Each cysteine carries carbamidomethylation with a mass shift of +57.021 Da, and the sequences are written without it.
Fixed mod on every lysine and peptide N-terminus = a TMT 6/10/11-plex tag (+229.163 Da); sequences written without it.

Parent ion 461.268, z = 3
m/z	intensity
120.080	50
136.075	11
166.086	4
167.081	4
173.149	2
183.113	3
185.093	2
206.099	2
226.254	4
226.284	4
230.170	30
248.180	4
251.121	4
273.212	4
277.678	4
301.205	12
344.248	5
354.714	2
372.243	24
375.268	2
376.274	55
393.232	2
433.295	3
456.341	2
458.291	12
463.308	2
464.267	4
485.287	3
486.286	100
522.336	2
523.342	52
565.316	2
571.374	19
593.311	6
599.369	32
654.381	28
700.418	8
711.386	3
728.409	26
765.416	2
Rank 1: AANLEMFK 0.99
Modified residues: only the fixed ones; Explained intensity: 85%; Bond coverage: 7 of 7; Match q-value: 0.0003; Species: Homo sapiens; Order not fixed by the main ion series: none
Peak annotations: y1 (376.274) | y2 (523.342) | y3 (654.381) | b1 (301.205) | b2 (372.243) | b3 (486.286) | b4 (599.369) | b5 (728.409) | y4-H2O (765.416) | b5-NH3 (711.386) | a1 (273.212) | a2 (344.248) | a3 (458.291) | a4 (571.374) | a5 (700.418) | Imm-F (120.080) | intact tag (230.170)

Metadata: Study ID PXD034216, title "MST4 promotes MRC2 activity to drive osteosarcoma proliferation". Species: Homo sapiens. Conditions of this sample: strain: SaOS-2; material: osteosarcoma cells; tmt mix: MST4 overexpression and empty vector control, three replicates each. Proteolysis: trypsin. Instrument = Orbitrap Fusion; fragmentation = HCD.